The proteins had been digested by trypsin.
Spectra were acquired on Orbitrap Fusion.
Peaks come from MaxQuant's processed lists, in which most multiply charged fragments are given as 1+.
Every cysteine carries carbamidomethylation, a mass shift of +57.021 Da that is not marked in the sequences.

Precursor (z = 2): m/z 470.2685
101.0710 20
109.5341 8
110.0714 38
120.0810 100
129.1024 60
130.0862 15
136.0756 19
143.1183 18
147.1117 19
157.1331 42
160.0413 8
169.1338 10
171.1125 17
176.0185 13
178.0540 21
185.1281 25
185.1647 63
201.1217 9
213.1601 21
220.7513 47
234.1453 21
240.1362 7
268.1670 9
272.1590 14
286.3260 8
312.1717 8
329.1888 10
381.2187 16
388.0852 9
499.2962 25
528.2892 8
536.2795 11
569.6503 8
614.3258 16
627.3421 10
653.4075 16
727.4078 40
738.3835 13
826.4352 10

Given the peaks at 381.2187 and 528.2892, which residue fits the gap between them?
Spacing 147.0705 -> phenylalanine (F), residue mass 147.0684.

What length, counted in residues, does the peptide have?
8 amino acid residues.

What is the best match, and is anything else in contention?
1. LAQVFFSK [99%]

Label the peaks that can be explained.
101.0710 [immonium Q] | 120.0810 [immonium F] | 129.1024 [y1-18] | 130.0862 [y1-17] | 147.1117 [y1] | 157.1331 [a2] | 185.1281 [b2] | 234.1453 [y2] | 381.2187 [y3] | 528.2892 [y4] | 627.3421 [y5] | 738.3835 [y6-17] | 826.4352 [y7]